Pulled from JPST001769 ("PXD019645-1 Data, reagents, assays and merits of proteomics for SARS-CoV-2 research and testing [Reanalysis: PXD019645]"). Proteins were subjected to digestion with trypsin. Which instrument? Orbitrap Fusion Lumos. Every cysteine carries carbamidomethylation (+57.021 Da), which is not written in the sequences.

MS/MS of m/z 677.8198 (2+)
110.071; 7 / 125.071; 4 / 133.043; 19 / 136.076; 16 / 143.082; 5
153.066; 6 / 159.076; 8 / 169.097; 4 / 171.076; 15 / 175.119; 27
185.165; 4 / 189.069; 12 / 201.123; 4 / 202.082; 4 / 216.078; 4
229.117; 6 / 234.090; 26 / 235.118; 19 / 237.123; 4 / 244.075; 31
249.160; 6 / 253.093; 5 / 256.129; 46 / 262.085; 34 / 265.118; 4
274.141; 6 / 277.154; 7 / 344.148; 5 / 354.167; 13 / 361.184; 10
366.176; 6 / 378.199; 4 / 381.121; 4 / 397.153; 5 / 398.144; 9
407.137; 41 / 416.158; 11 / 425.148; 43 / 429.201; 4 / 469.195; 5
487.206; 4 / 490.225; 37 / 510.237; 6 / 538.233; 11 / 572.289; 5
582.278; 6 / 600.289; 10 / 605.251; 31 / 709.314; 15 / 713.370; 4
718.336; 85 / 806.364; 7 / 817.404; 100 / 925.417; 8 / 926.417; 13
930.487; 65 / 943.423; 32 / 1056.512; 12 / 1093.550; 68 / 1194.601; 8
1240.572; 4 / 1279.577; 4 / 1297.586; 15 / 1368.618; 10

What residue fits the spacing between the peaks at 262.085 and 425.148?
The difference is 163.063, which corresponds to tyrosine (Y), residue mass 163.063.

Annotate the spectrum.
817.404 -> y7, 718.336 -> y6, 1093.550 -> y9, 930.487 -> y8, 425.148 -> b3, 407.137 -> b3-H2O, 490.225 -> y4, 262.085 -> b2, 605.251 -> y5, 244.075 -> b2-H2O, 175.119 -> y1, 234.090 -> a2, 133.043 -> a1, 136.076 -> imm(Y), 538.233 -> b4, 361.184 -> y3, 1194.601 -> y10, 277.154 -> int. YL, 249.160 -> int. YL-CO, 229.117 -> int. LD, 510.237 -> a4, 397.153 -> a3, 378.199 -> int. TYL, 265.118 -> int. TY, 237.123 -> int. TY-CO, 201.123 -> int. LD-CO

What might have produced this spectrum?
CTYLVLDEADR, probability 0.99

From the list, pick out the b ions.
b2, b3 and b4.